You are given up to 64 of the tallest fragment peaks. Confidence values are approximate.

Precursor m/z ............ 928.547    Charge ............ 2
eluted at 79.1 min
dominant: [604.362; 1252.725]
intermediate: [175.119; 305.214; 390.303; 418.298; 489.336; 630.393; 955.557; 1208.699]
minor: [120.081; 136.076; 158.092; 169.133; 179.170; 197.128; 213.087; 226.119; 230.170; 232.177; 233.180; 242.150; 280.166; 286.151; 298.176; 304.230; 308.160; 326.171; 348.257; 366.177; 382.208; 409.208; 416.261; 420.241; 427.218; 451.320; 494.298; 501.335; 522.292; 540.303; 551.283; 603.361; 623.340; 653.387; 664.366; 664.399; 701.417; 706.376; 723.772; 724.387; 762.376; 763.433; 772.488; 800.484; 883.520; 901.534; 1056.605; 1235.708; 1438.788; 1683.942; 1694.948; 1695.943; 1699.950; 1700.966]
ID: (+304.21)-LADPVTPVETILQR
Conf.: firm
Calculated monoisotopic mass: 1855.0740 Da
Intensity explained: 76%
Neutral mass: 1855.079 Da
Residues whose order the peaks leave open: P7-E9, T10-I11, L12-Q13
Fragment assignments:
175.119  y1
416.261  y3
630.393  y5
955.557  y8
1056.605  y9
1252.725  y11
1438.788  y13
418.298  b1
489.336  b2
604.362  b3
701.417  b4
800.484  b5
901.534  b6
158.092  y1-NH3
286.151  y2-NH3
1235.708  y11-NH3
883.520  b6-H2O
390.303  a1
772.488  a5
169.133  int. PV-CO
197.128  int. PV
213.087  int. DP
242.150  int. LQ
280.166  int. PVT-H2O
298.176  int. PVT
308.160  int. PVE-H2O
326.171  int. PVE
427.218  int. TPVE
494.298  int. PVTPV
540.303  int. PVETI
623.340  int. PVTPVE
653.387  int. PVETIL
305.214  tag ion

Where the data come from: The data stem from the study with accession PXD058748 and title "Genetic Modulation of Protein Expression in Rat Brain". Biological source: Rattus norvegicus. Experimental condition: material: whole brain. The proteins underwent trypsin digestion. Mass spectrometer: Orbitrap Fusion. Fragmentation method: HCD.